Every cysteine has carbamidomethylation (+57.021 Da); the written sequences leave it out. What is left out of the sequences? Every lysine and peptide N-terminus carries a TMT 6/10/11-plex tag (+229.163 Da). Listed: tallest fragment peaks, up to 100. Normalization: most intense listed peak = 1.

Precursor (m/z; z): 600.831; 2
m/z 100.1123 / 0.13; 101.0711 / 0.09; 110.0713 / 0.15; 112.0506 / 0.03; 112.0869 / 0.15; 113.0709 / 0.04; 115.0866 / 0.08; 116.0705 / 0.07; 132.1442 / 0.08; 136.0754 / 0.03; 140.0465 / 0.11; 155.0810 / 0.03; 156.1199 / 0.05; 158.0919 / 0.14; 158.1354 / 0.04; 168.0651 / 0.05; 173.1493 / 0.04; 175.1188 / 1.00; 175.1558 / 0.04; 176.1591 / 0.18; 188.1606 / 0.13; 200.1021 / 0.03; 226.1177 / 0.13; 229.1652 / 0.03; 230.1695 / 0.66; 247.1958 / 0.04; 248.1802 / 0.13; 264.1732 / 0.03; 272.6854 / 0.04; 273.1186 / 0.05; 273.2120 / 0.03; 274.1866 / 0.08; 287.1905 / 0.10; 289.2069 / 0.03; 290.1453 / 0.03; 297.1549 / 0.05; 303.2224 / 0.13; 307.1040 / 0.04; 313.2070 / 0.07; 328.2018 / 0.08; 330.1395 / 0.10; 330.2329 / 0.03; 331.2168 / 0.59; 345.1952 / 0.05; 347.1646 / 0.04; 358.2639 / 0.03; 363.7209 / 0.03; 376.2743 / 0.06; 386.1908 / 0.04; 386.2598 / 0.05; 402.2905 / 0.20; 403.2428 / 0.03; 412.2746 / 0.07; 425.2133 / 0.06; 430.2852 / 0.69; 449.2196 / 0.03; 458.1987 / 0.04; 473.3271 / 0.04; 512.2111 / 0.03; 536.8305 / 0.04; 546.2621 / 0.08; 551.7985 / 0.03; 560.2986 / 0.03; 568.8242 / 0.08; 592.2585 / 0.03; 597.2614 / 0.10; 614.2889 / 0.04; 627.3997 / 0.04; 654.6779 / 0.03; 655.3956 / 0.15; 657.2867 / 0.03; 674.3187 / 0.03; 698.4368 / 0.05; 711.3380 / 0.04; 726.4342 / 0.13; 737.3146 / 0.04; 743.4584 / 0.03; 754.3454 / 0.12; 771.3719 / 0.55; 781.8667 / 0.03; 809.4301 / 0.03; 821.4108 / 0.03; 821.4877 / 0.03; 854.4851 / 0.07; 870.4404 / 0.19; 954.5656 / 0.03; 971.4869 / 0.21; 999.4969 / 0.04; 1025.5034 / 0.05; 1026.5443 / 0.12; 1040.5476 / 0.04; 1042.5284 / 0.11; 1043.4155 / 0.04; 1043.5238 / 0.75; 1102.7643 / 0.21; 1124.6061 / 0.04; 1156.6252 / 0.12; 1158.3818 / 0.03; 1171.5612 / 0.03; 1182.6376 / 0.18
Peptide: TVPQAQGDR
Chance of being right: 0.99
Chemical formula: C47[13C]4H86N15[15N]O17; Theoretical neutral mass: 1199.6461 Da; Share of listed intensity explained: 56%; Bond coverage: 8 of 8; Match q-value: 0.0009; Protein match: Band 7 domain-containing protein (NEMVEDRAFT_v1g247670, A7SVP0); Protein's organism: Nematostella vectensis; Measured neutral mass: 1199.647 Da; Order not fixed by the main ion series: none
Peak identities: 175.1188 y(1)+, 430.2852 b(2)+, 230.1695 tag ion, 331.2168 b(1)+, 771.3719 y(7)+, 402.2905 a(2)+, 870.4404 y(8)+, 655.3956 b(4)+, 112.0869 immonium R-NH3, 158.0919 y(1)-NH3+, 303.2224 a(1)+, 226.1177 internal PQ, 726.4342 b(5)+, 754.3454 y(7)-NH3+, 1026.5443 b(8)+, 597.2614 internal PQAQGD, 330.1395 y(3)-NH3+, 101.0711 immonium Q, 546.2621 y(5)+, 412.2746 b(2)-H2O+, 854.4851 b(6)+, 425.2133 internal PQAQ, 698.4368 a(5)+, 297.1549 internal PQA, 273.1186 y(2)-NH3+, 627.3997 a(4)+, 458.1987 y(4)-NH3+, 347.1646 y(3)+, 386.1908 y(7)++, 674.3187 y(6)+, 657.2867 y(6)-NH3+, 200.1021 internal QA, 290.1453 y(2)+

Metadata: Biological source: Nematostella vectensis. Conditions of this sample: material: decellularized mesoglea (extracellular matrix). The sample was digested using trypsin. The mass spectrometer was Q Exactive.